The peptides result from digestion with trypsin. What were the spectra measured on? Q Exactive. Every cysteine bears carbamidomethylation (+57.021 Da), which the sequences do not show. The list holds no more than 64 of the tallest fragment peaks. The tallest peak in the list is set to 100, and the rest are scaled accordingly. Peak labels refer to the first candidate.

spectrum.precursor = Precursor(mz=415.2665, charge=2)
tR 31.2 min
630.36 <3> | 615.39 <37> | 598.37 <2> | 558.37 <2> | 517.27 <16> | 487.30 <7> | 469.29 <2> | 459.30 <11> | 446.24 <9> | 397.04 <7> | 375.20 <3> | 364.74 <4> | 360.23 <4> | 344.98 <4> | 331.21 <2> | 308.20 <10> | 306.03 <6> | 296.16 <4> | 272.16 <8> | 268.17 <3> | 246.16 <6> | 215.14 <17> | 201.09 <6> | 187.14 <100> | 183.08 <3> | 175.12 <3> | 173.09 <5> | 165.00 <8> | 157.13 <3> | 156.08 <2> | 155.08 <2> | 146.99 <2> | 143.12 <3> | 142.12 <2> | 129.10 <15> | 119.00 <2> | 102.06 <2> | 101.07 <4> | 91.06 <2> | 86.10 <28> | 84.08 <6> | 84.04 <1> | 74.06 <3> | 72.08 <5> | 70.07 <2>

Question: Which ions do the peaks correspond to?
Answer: y3 +GRK at 360.23, y4 +V at 459.30, y5 +V at 558.37, y6 +G at 615.39, y6^2+ at 308.20, y7^2+ +I at 364.74, b2 +TI at 215.14, b3 +G at 272.16, y1-18 at 129.10, y6-17 at 598.37, a1 at 74.06, a2 at 187.14, imm. V at 72.08, imm. K-17 at 84.08, imm. L/I at 86.10

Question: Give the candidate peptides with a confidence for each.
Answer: TIGVVGRK, 99%

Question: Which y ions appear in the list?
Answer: y3, y4, y5, y6 and y7.

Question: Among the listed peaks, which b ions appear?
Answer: b2 and b3.

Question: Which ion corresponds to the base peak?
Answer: Peak at m/z 187.14, assigned a2: the first 2 residues (TI), charge 1+, minus CO.

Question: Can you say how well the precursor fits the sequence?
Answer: We calculate m/z 415.2663, so the error is +0.4 ppm.